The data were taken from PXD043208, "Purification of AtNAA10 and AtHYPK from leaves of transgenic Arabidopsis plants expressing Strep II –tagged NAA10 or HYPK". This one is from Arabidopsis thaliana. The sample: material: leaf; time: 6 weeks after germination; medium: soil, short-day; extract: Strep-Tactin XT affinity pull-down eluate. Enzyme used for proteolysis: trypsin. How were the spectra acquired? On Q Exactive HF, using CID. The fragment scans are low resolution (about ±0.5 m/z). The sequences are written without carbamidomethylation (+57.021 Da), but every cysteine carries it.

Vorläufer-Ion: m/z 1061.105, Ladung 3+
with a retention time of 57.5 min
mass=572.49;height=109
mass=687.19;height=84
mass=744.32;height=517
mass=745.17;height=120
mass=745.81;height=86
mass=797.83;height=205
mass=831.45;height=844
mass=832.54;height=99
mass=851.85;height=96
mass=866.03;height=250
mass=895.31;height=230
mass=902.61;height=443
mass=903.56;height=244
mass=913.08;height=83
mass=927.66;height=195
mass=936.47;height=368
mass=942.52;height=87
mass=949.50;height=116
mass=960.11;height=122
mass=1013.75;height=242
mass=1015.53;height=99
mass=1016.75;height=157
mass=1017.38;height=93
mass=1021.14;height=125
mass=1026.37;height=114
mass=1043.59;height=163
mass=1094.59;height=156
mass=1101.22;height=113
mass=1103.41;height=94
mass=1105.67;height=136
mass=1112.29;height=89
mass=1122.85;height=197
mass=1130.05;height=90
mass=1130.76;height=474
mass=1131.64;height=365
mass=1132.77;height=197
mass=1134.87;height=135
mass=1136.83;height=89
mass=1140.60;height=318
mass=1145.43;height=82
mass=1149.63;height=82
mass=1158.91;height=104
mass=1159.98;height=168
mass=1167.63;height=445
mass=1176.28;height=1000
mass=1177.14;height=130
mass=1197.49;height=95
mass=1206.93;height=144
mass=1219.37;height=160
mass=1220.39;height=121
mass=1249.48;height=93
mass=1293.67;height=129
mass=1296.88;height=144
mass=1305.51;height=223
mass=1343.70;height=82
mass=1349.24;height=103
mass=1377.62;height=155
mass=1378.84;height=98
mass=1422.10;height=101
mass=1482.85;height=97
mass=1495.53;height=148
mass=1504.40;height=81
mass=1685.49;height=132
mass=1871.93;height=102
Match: EGDQLNNLHDMQCM[Oxidation]WYDLASGDSYFR (confidence 85%); EGDQLNNLHDM[Oxidation]QCMWYDLASGDSYFR (confidence 10%)
Mods: oxidation on M14; Molecular formula: C135H193N37O47S3; Monoisotopic mass: 3180.3012 Da; Intensity explained: 48%; Bonds covered: 12 of 25; Order not shown by the fragments: E1-L8, H9-M14, Y24-F25
Peaks accounted for for the first candidate:
572.49 → y4
687.19 → y5
744.32 → y6
745.17 → y6 iso1
831.45 → y7
832.54 → y7 iso1
851.85 → b14++
902.61 → y8
903.56 → y8 iso1
1015.53 → y9
1130.76 → y10
1131.64 → y10 iso1
1140.60 → b18++
1149.63 → y18++
1176.28 → b19++
1293.67 → y11
1296.88 → b22-H2O++
1305.51 → b22++
1349.24 → b23++
1377.62 → b12-H2O
1504.40 → b25++